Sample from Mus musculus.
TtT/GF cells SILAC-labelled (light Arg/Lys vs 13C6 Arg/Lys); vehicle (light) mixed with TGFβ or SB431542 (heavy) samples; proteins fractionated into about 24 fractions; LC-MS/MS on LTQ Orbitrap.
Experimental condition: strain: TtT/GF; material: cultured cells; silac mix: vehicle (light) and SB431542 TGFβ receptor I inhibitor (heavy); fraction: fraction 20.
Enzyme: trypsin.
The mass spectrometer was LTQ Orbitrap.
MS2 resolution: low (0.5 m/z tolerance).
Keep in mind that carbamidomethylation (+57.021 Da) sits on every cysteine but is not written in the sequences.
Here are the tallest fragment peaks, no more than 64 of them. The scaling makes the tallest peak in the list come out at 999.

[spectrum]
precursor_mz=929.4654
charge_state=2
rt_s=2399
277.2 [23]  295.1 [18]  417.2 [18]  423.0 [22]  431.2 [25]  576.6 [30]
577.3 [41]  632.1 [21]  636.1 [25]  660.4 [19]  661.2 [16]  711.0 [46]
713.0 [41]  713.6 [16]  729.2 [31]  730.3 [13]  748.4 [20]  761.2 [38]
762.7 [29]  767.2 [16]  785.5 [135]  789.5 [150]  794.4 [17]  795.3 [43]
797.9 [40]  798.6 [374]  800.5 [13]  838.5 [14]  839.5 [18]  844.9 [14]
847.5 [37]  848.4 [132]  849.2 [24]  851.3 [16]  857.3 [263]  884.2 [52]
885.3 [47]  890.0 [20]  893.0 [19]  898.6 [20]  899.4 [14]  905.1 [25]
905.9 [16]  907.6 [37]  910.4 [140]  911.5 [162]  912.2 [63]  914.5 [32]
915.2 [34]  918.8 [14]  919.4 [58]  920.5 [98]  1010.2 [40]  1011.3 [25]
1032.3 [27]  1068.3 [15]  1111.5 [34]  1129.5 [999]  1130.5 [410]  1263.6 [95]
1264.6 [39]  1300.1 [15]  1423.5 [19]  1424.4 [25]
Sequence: FDATCK(+6)PLASTTQYSR(+6)
Assignment confidence: 99%
PTMs: a heavy SILAC label on K6 and a heavy SILAC label on R16
Elemental formula: C67[13C]12H124N22O27S
Intensity explained: 63%
Protein's organism: Mus musculus
Measured neutral mass: 1856.916 Da
Fragment annotation:
| m/z | ion |
|---|---|
| 431.2 | y3 |
| 577.3 | b5-H2O |
| 729.2 | b6 |
| 730.3 | b6 isotope |
| 761.2 | y6 |
| 789.5 | y14-H2O 2+ |
| 798.6 | y14 2+ |
| 848.4 | y7 |
| 849.2 | y7 isotope |
| 911.5 | a8 |
| 919.4 | y8 |
| 920.5 | p-H2O 2+ |
| 1032.3 | y9 |
| 1111.5 | y10-H2O |
| 1129.5 | y10 |
| 1130.5 | y10 isotope |
| 1263.6 | y11 |
| 1264.6 | y11 isotope |